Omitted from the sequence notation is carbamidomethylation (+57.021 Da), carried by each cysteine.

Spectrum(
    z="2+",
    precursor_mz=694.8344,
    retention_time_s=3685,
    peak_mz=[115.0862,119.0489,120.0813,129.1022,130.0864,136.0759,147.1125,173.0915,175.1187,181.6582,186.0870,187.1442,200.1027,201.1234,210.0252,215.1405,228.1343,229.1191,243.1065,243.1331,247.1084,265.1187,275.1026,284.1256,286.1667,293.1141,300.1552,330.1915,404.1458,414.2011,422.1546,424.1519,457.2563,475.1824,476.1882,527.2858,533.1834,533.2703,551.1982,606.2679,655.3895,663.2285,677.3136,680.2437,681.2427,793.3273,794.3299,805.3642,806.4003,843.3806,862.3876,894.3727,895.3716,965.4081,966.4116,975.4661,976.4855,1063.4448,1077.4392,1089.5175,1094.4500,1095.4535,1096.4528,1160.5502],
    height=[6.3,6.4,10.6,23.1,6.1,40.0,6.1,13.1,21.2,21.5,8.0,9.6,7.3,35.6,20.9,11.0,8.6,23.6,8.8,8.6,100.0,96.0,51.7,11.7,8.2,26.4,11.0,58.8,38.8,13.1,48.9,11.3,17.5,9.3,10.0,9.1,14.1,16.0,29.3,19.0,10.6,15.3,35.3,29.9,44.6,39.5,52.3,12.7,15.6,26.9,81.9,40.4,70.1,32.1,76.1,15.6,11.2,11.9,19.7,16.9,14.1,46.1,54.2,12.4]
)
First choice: DIANLGQAAEACR
Chance of being right: 99%
Not ruled out: n/a
Chemical formula: C55H93N19O21S
Calculated mass: 1387.6514 Da
Error: +2.0 ppm
Intensity explained: 18%
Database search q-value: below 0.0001
Species: Mycobacterium tuberculosis
Measured neutral mass: 1387.654 Da
Order not shown by the fragments: D1-I2, A9-C12
Peak assignments: 175.1187 [y1]; 201.1234 [a2]; 229.1191 [b2]; 300.1552 [b3]; 414.2011 [b4]; 527.2858 [b5]; 606.2679 [y5]; 677.3136 [y6]; 805.3642 [y7]; 862.3876 [y8]; 975.4661 [y9]; 1089.5175 [y10]; 1160.5502 [y11]

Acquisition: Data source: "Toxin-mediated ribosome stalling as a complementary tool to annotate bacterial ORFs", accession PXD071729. This sample is of Mycobacterium tuberculosis H37Rv origin. Enzymatic digestion was performed using trypsin. Data acquired on Orbitrap Eclipse.